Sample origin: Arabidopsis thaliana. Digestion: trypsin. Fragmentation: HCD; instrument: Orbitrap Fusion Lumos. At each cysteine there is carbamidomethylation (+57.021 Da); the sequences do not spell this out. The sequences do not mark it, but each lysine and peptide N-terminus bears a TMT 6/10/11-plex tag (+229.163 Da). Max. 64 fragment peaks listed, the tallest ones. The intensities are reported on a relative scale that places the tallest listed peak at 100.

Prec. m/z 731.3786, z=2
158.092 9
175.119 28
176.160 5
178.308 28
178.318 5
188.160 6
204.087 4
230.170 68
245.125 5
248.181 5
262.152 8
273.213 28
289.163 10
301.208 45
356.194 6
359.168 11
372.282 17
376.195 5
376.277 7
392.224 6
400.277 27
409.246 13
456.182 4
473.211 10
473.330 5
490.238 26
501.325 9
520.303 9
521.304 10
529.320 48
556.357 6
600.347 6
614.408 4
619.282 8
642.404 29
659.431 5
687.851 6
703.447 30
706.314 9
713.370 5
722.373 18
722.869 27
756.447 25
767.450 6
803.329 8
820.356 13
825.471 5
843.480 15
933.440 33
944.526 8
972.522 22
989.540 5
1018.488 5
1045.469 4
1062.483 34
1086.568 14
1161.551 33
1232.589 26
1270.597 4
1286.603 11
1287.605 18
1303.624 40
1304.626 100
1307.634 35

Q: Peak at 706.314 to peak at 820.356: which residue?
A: Observed 114.042, residue mass 114.043, matched to asparagine (N).

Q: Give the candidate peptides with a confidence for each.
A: AVELNSENNSR, very strong, 99%

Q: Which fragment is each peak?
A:
* 158.092 = y1-NH3
* 175.119 = y1
* 230.170 = cleaved tag
* 245.125 = y2-NH3
* 262.152 = y2
* 273.213 = a1
* 301.208 = b1
* 359.168 = y3-NH3
* 372.282 = a2
* 376.195 = y3
* 400.277 = b2
* 473.211 = y4-NH3
* 490.238 = y4
* 501.325 = a3
* 529.320 = b3
* 614.408 = a4
* 619.282 = y5
* 642.404 = b4
* 706.314 = y6
* 722.373 = precursor-H2O(2+)
* 722.869 = precursor-NH3(2+)
* 756.447 = b5
* 803.329 = y7-NH3
* 820.356 = y7
* 825.471 = b6-H2O
* 843.480 = b6
* 933.440 = y8
* 944.526 = a7
* 972.522 = b7
* 1062.483 = y9
* 1086.568 = b8
* 1161.551 = y10

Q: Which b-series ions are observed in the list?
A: b1, b2, b3, b4, b5, b6, b7 and b8.